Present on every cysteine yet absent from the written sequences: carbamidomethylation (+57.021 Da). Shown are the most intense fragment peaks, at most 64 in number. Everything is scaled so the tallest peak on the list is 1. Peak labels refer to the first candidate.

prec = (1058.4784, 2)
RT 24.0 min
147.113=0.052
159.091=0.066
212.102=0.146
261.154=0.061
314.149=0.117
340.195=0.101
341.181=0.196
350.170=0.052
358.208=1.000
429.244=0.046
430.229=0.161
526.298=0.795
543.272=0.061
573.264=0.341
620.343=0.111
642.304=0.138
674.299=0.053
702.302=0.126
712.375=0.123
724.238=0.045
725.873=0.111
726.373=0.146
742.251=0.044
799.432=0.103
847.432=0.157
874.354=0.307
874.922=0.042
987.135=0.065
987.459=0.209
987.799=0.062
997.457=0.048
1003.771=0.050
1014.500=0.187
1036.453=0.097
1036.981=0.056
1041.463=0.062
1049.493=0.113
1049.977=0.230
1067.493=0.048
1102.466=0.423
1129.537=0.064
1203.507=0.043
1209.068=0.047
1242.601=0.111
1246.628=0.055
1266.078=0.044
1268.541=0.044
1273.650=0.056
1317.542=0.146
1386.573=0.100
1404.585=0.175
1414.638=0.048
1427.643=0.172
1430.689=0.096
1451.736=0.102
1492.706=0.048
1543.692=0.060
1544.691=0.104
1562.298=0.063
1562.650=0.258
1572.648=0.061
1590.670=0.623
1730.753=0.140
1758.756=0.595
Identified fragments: y1 147.11 | immonium W 159.09 | int(PN) 212.10 | y2 261.15 | y3-18 340.20 | y3-17 341.18 | y3 358.21 | y4 429.24 | y5 526.30 | b5 573.26 | b6 702.30 | y6 712.38 | b8 874.35 | y9-17 997.46 | y9 1014.50 | parent-18^2 1049.49 | parent-17^2 1049.98 | b10 1102.47 | y10 1129.54 | b11 1203.51 | y11 1242.60 | b12 1317.54 | b13-18 1386.57 | b13 1404.59 | y13 1414.64 | y14 1543.69 | y14+i 1544.69 | b14-18 1572.65 | b14 1590.67 | a16 1730.75 | b16 1758.76
Leading candidate: TRAEDEGDLDTNSWPAPNK (99%)
Monoisotopic mass: 2114.9505 Da
Mass error: -3.9 ppm
Explained intensity: 69%
Backbone bonds with an ion: 13 of 18
From protein: Nonsense-mediated mRNA decay factor SMG8 (SMG8, Q8ND04)
Location: 804-822

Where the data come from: Sample: Homo sapiens. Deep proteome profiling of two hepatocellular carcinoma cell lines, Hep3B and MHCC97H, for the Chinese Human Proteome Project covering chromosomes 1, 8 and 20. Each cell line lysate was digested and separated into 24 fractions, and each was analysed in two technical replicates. Sample conditions: run type: fraction series; strain: Hep3B; material: cells; health: hepatocellular carcinoma; method: Q Exactive, data-dependent LC-MS/MS; fraction: fraction 19. Fragmented by HCD.